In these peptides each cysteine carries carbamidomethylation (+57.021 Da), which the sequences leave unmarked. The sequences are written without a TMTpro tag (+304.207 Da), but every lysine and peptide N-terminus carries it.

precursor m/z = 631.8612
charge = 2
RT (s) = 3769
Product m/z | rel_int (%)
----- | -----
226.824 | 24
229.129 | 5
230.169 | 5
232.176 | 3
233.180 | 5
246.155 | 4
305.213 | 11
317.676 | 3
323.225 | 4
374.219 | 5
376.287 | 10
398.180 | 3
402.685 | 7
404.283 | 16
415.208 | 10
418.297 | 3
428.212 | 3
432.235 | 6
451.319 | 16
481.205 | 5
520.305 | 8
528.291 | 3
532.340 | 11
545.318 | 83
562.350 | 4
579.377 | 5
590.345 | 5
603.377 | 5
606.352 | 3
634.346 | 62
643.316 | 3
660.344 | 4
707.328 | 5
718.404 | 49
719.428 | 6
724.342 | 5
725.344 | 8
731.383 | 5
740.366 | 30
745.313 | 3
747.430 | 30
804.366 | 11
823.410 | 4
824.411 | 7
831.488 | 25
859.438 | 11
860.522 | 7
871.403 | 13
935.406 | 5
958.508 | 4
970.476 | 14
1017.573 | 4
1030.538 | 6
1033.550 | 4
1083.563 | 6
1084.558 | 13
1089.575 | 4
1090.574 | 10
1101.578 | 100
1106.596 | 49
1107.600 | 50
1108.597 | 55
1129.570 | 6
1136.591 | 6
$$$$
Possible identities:
1) VQADLWAR - 99%
Modified residues: only the fixed ones | Theoretical neutral mass: 1261.7104 Da | Intensity explained: 30% | Bonds covered: 6 of 7 | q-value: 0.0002 | Protein: Glycerol-3-phosphate dehydrogenase (glpD, Q6MR87) | Neutral mass: 1261.708 Da
Fragment matches: {"y2-NH3": 229.13, "y2": 246.16, "tag ion": 305.21, "a1": 376.29, "b1": 404.28, "y3-NH3": 415.21, "internal QADL": 428.21, "y3": 432.24, "y4-NH3": 528.29, "b2": 532.34, "y4": 545.32, "b3": 603.38, "y5-NH3": 643.32, "y5": 660.34, "b4": 718.40, "y6": 731.38, "b5": 831.49, "y7": 859.44, "b6": 1017.57}

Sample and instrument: Taxon: Bdellovibrio bacteriovorus HD100. The sample: strain: HD100 and K-12 MG1655; material: cell pellet; genotype: wild type; medium: Ca/HEPES buffer. Proteolysis was carried out with trypsin. Data acquired on Orbitrap Fusion Lumos.